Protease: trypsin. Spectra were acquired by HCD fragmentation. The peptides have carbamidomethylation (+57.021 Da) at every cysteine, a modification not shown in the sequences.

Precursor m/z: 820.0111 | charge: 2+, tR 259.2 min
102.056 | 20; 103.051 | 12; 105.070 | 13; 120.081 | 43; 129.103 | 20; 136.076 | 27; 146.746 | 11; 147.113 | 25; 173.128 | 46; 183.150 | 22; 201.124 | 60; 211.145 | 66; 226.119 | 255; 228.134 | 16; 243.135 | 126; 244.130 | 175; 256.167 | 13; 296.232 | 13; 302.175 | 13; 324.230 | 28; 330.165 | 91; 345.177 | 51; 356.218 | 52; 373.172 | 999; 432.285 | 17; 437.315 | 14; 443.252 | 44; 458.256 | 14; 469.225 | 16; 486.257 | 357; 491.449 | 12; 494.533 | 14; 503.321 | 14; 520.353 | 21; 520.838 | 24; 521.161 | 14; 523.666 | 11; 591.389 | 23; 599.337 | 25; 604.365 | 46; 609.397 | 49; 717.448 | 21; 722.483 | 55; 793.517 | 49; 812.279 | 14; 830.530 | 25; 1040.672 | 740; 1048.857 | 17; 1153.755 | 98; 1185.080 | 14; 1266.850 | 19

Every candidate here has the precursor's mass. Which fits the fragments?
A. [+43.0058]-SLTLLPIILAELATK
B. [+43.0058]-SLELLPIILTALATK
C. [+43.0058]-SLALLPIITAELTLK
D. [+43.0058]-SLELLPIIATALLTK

(B)

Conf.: very strong, 99%
Fragment ions: y1 = 147.113 | y4 = 432.285 | y5 = 503.321 | y6 = 604.365 | y7 = 717.448 | y8 = 830.530 | y10 = 1040.672 | y10^2 = 520.838 | y11 = 1153.755 | y12 = 1266.850 | b2 = 244.130 | b3 = 373.172 | b4 = 486.257 | b5 = 599.337 | y1-18 = 129.103 | y3-17 = 302.175 | b2-18 = 226.119 | a1 = 103.051 | a3 = 345.177 | int(LP-28) = 183.150 | int(LP) = 211.145 | int(LE) = 243.135 | int(ALA) = 256.167 | int(LLP) = 324.230 | int(LEL) = 356.218 | int(LLPI) = 437.315 | int(PIILTA) = 609.397 | E immonium = 102.056